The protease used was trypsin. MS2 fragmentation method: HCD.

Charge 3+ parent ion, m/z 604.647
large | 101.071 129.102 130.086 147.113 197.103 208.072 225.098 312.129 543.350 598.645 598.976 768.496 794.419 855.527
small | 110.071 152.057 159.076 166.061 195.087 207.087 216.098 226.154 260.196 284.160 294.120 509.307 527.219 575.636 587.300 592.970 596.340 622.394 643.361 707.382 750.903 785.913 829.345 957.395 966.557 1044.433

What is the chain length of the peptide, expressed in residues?
It has 17 residues.

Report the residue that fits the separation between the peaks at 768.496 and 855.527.
Gap: 87.031 | Match: serine (S) | Residue mass: 87.032

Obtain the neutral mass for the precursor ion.
1810.919 Da, calculated as (m/z − 1.00728) × 3.

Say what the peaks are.
147.11 y1 +K, 260.20 y2 +I, 543.35 y5 +PSV, 768.50 y7 +PK, 855.53 y8 +S, 643.36 y12++, 707.38 y13++ +Q, 750.90 y14++ +S, 794.42 y15++ +S, 575.64 y16+++ +H, 225.10 b2 +SH, 312.13 b3 +S, 527.22 b5 +SQ, 829.35 b8 +SSQ, 957.40 b9 +Q, 1044.43 b10 +S, 129.10 y1-H2O, 130.09 y1-NH3, 966.56 y9-NH3, 785.91 y15-NH3++, 207.09 b2-H2O, 294.12 b3-H2O, 197.10 a2, 598.65 parent-H2O+++, 216.10 internal SQ, 226.15 internal PK, 284.16 internal PSV, 509.31 internal PKPSV, 622.39 internal PKPSVI, 101.07 imm(Q), 110.07 imm(H), 598.98 parent-H2O+++ isotope

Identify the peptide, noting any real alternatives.
SHSSQSSQQSPKPSVIK (high)